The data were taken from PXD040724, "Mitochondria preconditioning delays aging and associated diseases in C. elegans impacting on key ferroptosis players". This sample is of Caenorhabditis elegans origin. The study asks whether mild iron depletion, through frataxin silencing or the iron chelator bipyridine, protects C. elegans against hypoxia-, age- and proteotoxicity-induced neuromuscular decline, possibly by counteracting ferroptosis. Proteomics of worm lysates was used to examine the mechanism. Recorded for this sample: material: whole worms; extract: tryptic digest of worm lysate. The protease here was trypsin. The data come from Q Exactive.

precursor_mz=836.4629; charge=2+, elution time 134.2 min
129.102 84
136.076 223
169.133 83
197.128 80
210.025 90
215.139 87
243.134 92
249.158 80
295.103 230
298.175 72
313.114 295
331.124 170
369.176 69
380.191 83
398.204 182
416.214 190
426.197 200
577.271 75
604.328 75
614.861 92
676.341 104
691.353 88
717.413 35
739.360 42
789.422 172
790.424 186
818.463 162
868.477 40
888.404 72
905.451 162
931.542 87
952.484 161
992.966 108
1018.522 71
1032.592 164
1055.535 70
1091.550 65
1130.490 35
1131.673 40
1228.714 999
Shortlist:
#1 EGGSIPVTLTIQDLTK [99%]
Modified residues: none; Intensity explained: 50%; Source protein: Peptidase M20 dimerisation domain-containing protein (CELE_Y71H2AM.11, Q9BL46); Location: 413-428; Species: Caenorhabditis elegans; Precursor neutral mass: 1670.911 Da; Order not shown by the fragments: E1-S4, P6-V7, Q12-K16
Matched peaks:
1228.714,y11
313.114,b4-H2O
426.197,b5-H2O
331.124,b4
1032.592,y9
818.463,y7
614.861,y11++
215.139,int. TL
931.542,y8
129.102,y1-H2O
169.133,int. PV-CO
197.128,int. PV
604.328,y5
298.175,int. SIP
717.413,y6